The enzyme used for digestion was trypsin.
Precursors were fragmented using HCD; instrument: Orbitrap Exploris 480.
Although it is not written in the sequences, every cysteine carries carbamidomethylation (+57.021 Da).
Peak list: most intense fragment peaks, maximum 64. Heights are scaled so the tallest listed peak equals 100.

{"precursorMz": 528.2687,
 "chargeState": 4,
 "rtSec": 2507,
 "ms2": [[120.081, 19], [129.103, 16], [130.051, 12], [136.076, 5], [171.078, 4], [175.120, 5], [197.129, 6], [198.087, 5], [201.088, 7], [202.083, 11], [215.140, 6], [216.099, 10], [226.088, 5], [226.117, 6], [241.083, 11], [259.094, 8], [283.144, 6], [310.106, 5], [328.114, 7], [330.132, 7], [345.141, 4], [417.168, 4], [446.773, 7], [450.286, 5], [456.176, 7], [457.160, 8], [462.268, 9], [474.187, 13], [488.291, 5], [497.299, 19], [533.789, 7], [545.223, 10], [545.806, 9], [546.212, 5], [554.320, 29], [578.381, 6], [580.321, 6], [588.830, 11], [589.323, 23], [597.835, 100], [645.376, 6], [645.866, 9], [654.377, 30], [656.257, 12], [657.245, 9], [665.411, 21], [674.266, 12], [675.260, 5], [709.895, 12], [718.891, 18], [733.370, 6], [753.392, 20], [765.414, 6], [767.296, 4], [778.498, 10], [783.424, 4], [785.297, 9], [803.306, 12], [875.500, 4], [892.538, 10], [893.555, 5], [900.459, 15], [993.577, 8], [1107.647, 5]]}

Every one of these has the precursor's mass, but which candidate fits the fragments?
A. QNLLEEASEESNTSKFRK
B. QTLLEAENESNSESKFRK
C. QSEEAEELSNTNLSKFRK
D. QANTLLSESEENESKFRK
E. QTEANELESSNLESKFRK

The answer is C.

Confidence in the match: 0.99
Fragment assignments: imm F (120.081) | y1-H2O (129.103) | b2-H2O (198.087) | int. EA (201.088) | int. SN (202.083) | b2 (216.099) | int. EE-H2O (241.083) | int. EE (259.094) | b3-NH3 (328.114) | int. EEA (330.132) | b3 (345.141) | y7^2+ (446.773) | y3 (450.286) | b4-H2O (456.176) | b4-NH3 (457.160) | b4 (474.187) | y8-H2O^2+ (488.291) | y8^2+ (497.299) | b5 (545.223) | y9-NH3^2+ (545.806) | y9^2+ (554.320) | y4 (578.381) | y10-H2O^2+ (588.830) | y10-NH3^2+ (589.323) | y10^2+ (597.835) | y11-H2O^2+ (645.376) | y11-NH3^2+ (645.866) | y11^2+ (654.377) | b6-H2O (656.257) | b6-NH3 (657.245) | y5 (665.411) | b6 (674.266) | y12-H2O^2+ (709.895) | y12^2+ (718.891) | y6 (778.498) | y13^2+ (783.424) | b7-H2O (785.297) | b7 (803.306) | y7-NH3 (875.500) | y7 (892.538) | y8 (993.577) | y9 (1107.647)